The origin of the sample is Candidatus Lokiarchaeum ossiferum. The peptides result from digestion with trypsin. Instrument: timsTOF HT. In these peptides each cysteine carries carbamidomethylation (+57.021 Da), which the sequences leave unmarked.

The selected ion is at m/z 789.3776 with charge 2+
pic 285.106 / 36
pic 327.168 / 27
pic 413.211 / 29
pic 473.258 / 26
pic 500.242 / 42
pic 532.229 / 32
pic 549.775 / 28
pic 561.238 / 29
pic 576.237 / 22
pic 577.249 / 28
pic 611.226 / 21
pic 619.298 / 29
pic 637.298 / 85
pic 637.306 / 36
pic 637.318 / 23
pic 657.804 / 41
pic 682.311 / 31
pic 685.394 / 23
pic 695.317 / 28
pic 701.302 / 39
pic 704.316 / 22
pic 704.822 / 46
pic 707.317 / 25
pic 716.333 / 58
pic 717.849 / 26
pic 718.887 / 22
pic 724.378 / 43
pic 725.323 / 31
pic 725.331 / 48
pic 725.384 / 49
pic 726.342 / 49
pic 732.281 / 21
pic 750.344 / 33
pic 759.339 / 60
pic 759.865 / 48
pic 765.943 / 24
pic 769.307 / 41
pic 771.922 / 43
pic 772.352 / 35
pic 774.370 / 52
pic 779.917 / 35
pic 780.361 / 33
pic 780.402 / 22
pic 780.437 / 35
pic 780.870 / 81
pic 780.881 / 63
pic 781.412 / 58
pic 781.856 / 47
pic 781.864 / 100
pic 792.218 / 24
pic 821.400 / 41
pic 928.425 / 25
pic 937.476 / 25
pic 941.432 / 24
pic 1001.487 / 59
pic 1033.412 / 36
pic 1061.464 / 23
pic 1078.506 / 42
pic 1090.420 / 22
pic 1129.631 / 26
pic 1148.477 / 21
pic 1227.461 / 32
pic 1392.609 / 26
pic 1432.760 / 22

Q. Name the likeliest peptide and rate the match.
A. AVNYELNHHSHEK
Confidence: high, 99%
Other contenders: none found

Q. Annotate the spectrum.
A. y3+ = 413.211; y4+ = 500.242; y5+ = 637.306; y6+ = 774.370; y8+ = 1001.487; y11++ = 704.316; b8+ = 941.432; b9+ = 1078.506; b12++ = 716.333; y5-H2O+ = 619.298; y11-H2O++ = 695.317; b9-NH3+ = 1061.464; b12-H2O++ = 707.317; precursor-H2O++ = 780.361; precursor-NH3++ = 780.870

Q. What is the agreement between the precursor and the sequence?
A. Computed m/z 789.3764, giving +1.5 ppm error.

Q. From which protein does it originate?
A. H(2):CoB-CoM heterodisulfide,ferredoxin reductase subunit B (NEF87_003525, A0ABY6HV07), residues 92 to 104.

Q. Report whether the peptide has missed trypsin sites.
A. Count: 0.

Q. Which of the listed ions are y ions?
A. y3, y4, y5, y6, y8 and y11.